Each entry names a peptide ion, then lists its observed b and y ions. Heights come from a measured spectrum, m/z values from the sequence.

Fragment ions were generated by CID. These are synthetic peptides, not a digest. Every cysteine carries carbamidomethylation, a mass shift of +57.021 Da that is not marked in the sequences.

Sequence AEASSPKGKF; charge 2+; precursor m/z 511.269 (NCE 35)
  peak 166.086 8 "y1"
  peak 201.087 42 "b2"
  peak 272.124 15 "b3"
  peak 294.181 1 "y2"
  peak 332.195 1 "y6++"
  peak 351.203 7 "y3"
  peak 359.156 4 "b4"
  peak 364.682 1 "b8++"
  peak 375.711 5 "y7++"
  peak 411.229 100 "y8++"
  peak 428.730 14 "b9++"
  peak 446.188 6 "b5"
  peak 475.751 12 "y9++"
  peak 479.298 5 "y4"
  peak 543.241 1 "b6"
  peak 576.350 32 "y5"
  peak 663.382 20 "y6"
  peak 671.336 4 "b7"
  peak 728.357 3 "b8"
  peak 750.414 30 "y7"
  peak 821.452 46 "y8"
  peak 856.452 17 "b9"
  peak 950.494 1 "y9"

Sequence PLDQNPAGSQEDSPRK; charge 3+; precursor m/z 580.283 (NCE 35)
  peak 200.637 1 "y3++"
  peak 211.144 5 "b2"
  peak 244.153 11 "y4++"
  peak 301.666 1 "y5++"
  peak 303.214 1 "y2"
  peak 326.171 5 "b3"
  peak 366.188 1 "y6++"
  peak 400.267 5 "y3"
  peak 430.217 1 "y7++"
  peak 454.230 4 "b4"
  peak 473.733 5 "y8++"
  peak 487.299 14 "y4"
  peak 502.244 8 "y9++"
  peak 537.762 3 "y10++"
  peak 568.273 21 "b5"
  peak 586.289 5 "y11++"
  peak 602.326 9 "y5"
  peak 643.310 14 "y12++"
  peak 665.325 1 "b6"
  peak 707.339 15 "y13++"
  peak 731.368 11 "y6"
  peak 736.362 3 "b7"
  peak 764.853 100 "y14++"
  peak 793.384 3 "b8"
  peak 796.869 3 "b15++"
  peak 821.395 29 "y15++"
  peak 859.427 4 "y7"
  peak 880.416 1 "b9"
  peak 946.459 2 "y8"
  peak 1003.480 7 "y9"
  peak 1008.474 1 "b10"
  peak 1074.517 1 "y10"
  peak 1137.517 1 "b11"
  peak 1171.570 2 "y11"
  peak 1252.544 3 "b12"
  peak 1285.613 1 "y12"
  peak 1339.576 1 "b13"
  peak 1413.672 1 "y13"

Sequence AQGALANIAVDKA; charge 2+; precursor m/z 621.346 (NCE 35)
  peak 200.103 14 "b2"
  peak 218.150 8 "y2"
  peak 257.124 7 "b3"
  peak 328.162 11 "b4"
  peak 333.177 35 "y3"
  peak 401.227 1 "y8++"
  peak 432.245 36 "y4"
  peak 441.246 22 "b5"
  peak 493.287 1 "y10++"
  peak 503.282 39 "y5"
  peak 512.283 18 "b6"
  peak 521.798 3 "y11++"
  peak 576.822 40 "b12++"
  peak 585.828 11 "y12++"
  peak 616.366 1 "y6"
  peak 626.326 2 "b7"
  peak 730.409 47 "y7"
  peak 739.410 32 "b8"
  peak 801.446 81 "y8"
  peak 810.447 30 "b9"
  peak 909.515 61 "b10"
  peak 914.531 53 "y9"
  peak 985.568 11 "y10"
  peak 1024.542 38 "b11"
  peak 1042.589 100 "y11"
  peak 1152.637 1 "b12"
  peak 1170.648 1 "y12"

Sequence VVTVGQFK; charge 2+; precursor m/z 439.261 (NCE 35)
  peak 147.113 1 "y1"
  peak 199.144 29 "b2"
  peak 294.181 2 "y2"
  peak 300.192 4 "b3"
  peak 340.192 4 "y6++"
  peak 389.727 1 "y7++"
  peak 399.260 3 "b4"
  peak 422.240 1 "y3"
  peak 456.282 1 "b5"
  peak 479.261 13 "y4"
  peak 578.330 9 "y5"
  peak 584.340 1 "b6"
  peak 679.377 100 "y6"
  peak 731.409 1 "b7"
  peak 778.446 1 "y7"

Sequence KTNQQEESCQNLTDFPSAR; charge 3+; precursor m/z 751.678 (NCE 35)
  peak 230.150 1 "b2"
  peak 246.156 1 "y2"
  peak 289.158 1 "y5++"
  peak 333.188 2 "y3"
  peak 344.193 1 "b3"
  peak 365.180 1 "b6++"
  peak 397.196 1 "y7++"
  peak 430.241 44 "y4"
  peak 453.738 2 "y8++"
  peak 472.251 3 "b4"
  peak 473.217 2 "b8++"
  peak 510.759 1 "y9++"
  peak 553.233 2 "b9++"
  peak 574.788 3 "y10++"
  peak 577.309 32 "y5"
  peak 600.310 5 "b5"
  peak 617.262 9 "b10++"
  peak 654.804 5 "y11++"
  peak 674.283 25 "b11++"
  peak 692.336 38 "y6"
  peak 698.320 7 "y12++"
  peak 729.353 8 "b6"
  peak 730.825 100 "b12++"
  peak 762.841 1 "y13++"
  peak 781.349 20 "b13++"
  peak 793.384 85 "y7"
  peak 827.362 3 "y14++"
  peak 838.863 33 "b14++"
  peak 858.395 12 "b7"
  peak 891.392 2 "y15++"
  peak 906.468 16 "y8"
  peak 912.397 47 "b15++"
  peak 945.427 7 "b8"
  peak 955.421 1 "y16++"
  peak 960.923 4 "b16++"
  peak 1004.439 3 "b17++"
  peak 1012.442 1 "y17++"
  peak 1020.511 11 "y9"
  peak 1039.958 5 "b18++"
  peak 1062.966 1 "y18++"
  peak 1105.458 6 "b9"
  peak 1148.569 2 "y10"
  peak 1233.516 4 "b10"
  peak 1308.600 1 "y11"
  peak 1347.559 1 "b11"
  peak 1395.632 1 "y12"
  peak 1460.643 1 "b12"
  peak 1524.675 1 "y13"
  peak 1561.691 1 "b13"
  peak 1676.718 1 "b14"
  peak 1823.786 1 "b15"